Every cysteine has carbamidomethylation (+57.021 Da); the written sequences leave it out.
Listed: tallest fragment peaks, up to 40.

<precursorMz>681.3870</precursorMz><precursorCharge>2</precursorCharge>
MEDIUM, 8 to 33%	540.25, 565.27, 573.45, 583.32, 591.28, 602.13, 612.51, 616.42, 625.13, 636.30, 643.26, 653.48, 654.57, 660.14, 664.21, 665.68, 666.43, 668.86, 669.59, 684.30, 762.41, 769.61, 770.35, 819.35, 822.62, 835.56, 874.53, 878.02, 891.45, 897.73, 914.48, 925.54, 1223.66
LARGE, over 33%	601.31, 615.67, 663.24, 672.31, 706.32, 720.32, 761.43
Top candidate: TLTATLPAYLNAL, leaning
Observed mass: 1360.759 Da
Peak labels: b6-H2O = 583.32; b6 = 601.31; b6 isotope = 602.13; prec-H2O++ = 672.31; y7 = 761.43; y7 isotope = 762.41; b8 = 769.61; y8 = 874.53; b9-H2O = 914.48

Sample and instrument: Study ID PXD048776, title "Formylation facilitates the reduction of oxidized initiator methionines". The sample analysed here came from Escherichia coli. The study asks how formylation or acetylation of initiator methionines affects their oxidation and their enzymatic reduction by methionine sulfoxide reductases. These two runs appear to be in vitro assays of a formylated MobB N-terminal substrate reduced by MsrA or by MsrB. Conditions of this sample: method: C18 nanoLC, Orbitrap Fusion Lumos, positive mode, DDA CID. Peptides were generated by digestion with trypsin. Fragmentation technique: CID. Fragments were measured at unit resolution, so match them within 0.5 m/z.